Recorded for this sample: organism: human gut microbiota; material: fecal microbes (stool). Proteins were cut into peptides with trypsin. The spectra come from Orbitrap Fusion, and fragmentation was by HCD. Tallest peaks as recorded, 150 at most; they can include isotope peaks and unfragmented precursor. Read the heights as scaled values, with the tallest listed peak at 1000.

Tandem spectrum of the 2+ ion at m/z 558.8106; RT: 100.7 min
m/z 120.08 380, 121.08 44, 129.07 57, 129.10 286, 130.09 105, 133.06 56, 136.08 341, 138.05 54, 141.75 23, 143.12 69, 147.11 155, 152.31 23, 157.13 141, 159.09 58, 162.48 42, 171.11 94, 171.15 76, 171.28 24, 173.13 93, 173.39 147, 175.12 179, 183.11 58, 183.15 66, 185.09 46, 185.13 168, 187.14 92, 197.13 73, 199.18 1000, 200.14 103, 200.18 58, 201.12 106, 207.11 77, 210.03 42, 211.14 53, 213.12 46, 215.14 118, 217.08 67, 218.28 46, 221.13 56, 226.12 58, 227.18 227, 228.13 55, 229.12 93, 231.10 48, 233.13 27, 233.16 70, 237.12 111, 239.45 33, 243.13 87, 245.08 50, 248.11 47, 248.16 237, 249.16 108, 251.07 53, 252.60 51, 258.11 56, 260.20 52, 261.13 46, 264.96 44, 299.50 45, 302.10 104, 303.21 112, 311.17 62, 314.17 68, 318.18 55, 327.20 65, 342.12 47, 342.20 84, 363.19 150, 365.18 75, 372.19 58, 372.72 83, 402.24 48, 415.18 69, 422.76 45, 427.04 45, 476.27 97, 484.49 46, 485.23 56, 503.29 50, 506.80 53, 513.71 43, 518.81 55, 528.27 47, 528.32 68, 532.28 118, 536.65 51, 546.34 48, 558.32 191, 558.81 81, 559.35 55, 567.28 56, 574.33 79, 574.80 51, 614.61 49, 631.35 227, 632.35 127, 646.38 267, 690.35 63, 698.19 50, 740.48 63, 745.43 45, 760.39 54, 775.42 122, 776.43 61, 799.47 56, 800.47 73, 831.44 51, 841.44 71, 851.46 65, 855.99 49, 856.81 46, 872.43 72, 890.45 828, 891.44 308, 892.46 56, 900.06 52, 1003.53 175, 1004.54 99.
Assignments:
y1 +K: 147.11
y2 +T: 248.16
y3 +D: 363.19
y4 +L: 476.27
y6 +GL: 646.38
y7 +E: 775.42
y8 +D: 890.45
y9 +L: 1003.53
b2 +LL: 227.18
b3 +D: 342.20
b5 +EG: 528.27
y1-H2O: 129.10
y1-NH3: 130.09
y8-H2O: 872.43
b8-H2O: 851.46
a2: 199.18
p++: 558.81
internal DEG: 302.10
internal LDEG: 415.18
a2 iso1: 200.18
y7 iso1: 776.43
y8 iso1: 891.44
y9 iso1: 1004.54
Candidates, best first:
- LLDEGLLDTK | 99%
Modified residues: none; Chemical formula: C49H85N11O18; Theoretical neutral mass: 1115.6074 Da; Precursor mass error: -0.7 ppm; Share of listed intensity explained: 40%; Bond coverage: 9 of 9; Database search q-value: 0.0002